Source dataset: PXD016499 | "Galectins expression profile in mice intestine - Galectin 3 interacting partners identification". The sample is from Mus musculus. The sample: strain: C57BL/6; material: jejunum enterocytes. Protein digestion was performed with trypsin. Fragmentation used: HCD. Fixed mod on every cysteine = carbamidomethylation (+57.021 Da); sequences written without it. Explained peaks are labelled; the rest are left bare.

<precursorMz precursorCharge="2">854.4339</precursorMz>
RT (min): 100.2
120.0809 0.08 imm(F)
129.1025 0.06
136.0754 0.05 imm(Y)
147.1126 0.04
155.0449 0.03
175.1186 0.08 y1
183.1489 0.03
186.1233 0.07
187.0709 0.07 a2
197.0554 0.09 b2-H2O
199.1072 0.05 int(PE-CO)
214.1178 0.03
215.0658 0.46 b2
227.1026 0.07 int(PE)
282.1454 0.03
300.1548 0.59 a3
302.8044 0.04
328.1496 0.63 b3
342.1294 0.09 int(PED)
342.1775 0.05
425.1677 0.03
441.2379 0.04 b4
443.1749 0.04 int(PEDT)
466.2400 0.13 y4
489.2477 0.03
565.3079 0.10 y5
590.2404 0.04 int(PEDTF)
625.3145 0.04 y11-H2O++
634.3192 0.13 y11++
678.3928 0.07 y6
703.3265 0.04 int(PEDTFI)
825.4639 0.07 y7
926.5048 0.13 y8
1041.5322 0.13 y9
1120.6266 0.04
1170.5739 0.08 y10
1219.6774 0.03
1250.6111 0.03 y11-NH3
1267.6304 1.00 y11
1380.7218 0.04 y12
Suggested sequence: [Acetyl]-DGLLPEDTFIVGYAR
Confidence: 85%
Next best: something else [15%]
PTMs: acetylation on the N-terminus
Molecular formula: C78H118N18O25
Precursor error: +1.0 ppm
Explained intensity: 90%
Bonds covered: 11 of 14
Source protein: Glucose-6-phosphate 1-dehydrogenase X (G6pdx, Q00612)
Organism: Mus musculus
Neutral mass: 1706.853 Da